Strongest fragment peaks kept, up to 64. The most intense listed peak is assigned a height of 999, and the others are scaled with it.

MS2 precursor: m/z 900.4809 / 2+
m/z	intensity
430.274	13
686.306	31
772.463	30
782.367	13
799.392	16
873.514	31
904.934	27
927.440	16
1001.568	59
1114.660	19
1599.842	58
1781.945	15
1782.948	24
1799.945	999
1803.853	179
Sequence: LSGGGNEAIQTGATIGVVR - fairly high
Error: -3.6 ppm
Intensity explained: 84%
Bond coverage: 6 of 18
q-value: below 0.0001
Protein: Replication factor C subunit 3 (PDIGIT_LOCUS6529, A0A9W4UD34)
Position in protein: 365-383
Organism: Periconia digitata
Measured neutral mass: 1798.947 Da
Assigned peaks: 430.27 = y4, 686.31 = b8, 772.46 = y8, 782.37 = b9-NH3, 799.39 = b9, 873.51 = y9, 927.44 = b10, 1001.57 = y10, 1114.66 = y11, 1599.84 = y17, 1799.95 = precursor

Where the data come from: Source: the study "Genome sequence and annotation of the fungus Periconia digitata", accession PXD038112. The sample analysed here came from Periconia digitata. Sample conditions: strain: Y3 (CNCM I-4278); material: mycelium. Digestion protease: trypsin. Run on timsTOF Pro.